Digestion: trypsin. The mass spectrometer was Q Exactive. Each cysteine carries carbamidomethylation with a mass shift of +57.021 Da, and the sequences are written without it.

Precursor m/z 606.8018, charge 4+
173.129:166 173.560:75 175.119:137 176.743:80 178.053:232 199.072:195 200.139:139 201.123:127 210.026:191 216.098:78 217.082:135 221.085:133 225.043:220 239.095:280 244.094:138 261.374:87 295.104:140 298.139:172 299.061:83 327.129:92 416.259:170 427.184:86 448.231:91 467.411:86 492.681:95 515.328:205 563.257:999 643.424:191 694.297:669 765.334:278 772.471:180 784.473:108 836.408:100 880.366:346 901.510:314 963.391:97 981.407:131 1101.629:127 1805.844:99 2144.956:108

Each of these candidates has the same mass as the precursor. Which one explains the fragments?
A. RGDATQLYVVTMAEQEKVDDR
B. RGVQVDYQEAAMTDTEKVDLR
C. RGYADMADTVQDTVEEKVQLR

Answer: C
Matched b and y ions: 1 for A, 1 for B and 13 for C.

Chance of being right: 99%
What each peak is: [(173.13, "internal TV-CO"), (175.12, "y1"), (199.07, "internal DT-H2O"), (201.12, "internal TV"), (216.10, "internal QD-CO"), (217.08, "internal DT"), (244.09, "internal QD"), (416.26, "y3"), (448.23, "b4"), (515.33, "y4"), (563.26, "b5"), (643.42, "y5"), (694.30, "b6"), (765.33, "b7"), (772.47, "y6"), (880.37, "b8"), (901.51, "y7"), (963.39, "b9-H2O"), (981.41, "b9"), (1101.63, "y9")]